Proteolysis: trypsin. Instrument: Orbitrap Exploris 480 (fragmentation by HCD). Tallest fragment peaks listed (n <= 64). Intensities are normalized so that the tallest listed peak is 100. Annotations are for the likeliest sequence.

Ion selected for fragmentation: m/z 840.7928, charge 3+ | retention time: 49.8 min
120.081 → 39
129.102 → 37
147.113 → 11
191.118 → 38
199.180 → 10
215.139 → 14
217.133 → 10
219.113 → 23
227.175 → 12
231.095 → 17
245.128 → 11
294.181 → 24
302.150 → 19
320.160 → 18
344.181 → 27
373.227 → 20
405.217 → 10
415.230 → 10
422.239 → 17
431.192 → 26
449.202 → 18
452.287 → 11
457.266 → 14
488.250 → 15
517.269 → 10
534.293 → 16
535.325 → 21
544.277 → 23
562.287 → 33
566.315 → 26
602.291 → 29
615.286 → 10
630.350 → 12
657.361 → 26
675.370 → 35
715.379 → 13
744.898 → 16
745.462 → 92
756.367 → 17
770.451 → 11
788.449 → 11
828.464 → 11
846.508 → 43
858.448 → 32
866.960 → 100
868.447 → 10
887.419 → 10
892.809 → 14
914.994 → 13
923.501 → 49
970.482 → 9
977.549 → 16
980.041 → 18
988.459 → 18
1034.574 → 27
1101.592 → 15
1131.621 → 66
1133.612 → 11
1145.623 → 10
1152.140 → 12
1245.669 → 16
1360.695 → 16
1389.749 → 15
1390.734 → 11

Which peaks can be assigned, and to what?
147.113 [y1 +K]; 294.181 [y2 +F]; 422.239 [y3 +Q]; 535.325 [y4 +L]; 745.462 [y6 +PL]; 846.508 [y7 +T]; 977.549 [y8 +M]; 1034.574 [y9 +G]; 1131.621 [y10 +P]; 566.315 [y10^2]; 1245.669 [y11 +N]; 1360.695 [y12 +D]; 744.898 [y13^2 +K]; 866.960 [y15^2 +PF]; 923.501 [y16^2 +L]; 980.041 [y17^2 +L]; 219.113 [b2 +AF]; 320.160 [b3 +T]; 449.202 [b4 +E]; 562.287 [b5 +L]; 675.370 [b6 +L]; 788.449 [b7 +L]; 1389.749 [b12]; 129.102 [y1-H2O]; 405.217 [y3-NH3]; 858.448 [y15-NH3^2]; 914.994 [y16-NH3^2]; 302.150 [b3-H2O]; 431.192 [b4-H2O]; 544.277 [b5-H2O]; 657.361 [b6-H2O]; 770.451 [b7-H2O]; 191.118 [a2]; 534.293 [a5]; 199.180 [internal-LL-CO]; 217.133 [internal-PF-CO]; 227.175 [internal-LL]; 245.128 [internal-PF]; 344.181 [internal-TEL]; 452.287 [internal-PLLQ]; 457.266 [internal-TELL]; 488.250 [internal-PFKD]; 602.291 [internal-PFKDN]; 120.081 [immonium F]

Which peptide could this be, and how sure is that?
#1 AFTELLLPFKDNPGMTPLLQFK: 99%

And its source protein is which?
TPR repeat-containing protein (Amuc_0316, B2UMV2), residues 137 to 158.

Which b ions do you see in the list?
b2, b3, b4, b5, b6, b7 and b12.

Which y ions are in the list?
y1, y2, y3, y4, y6, y7, y8, y9, y10, y11, y12, y13, y15, y16 and y17.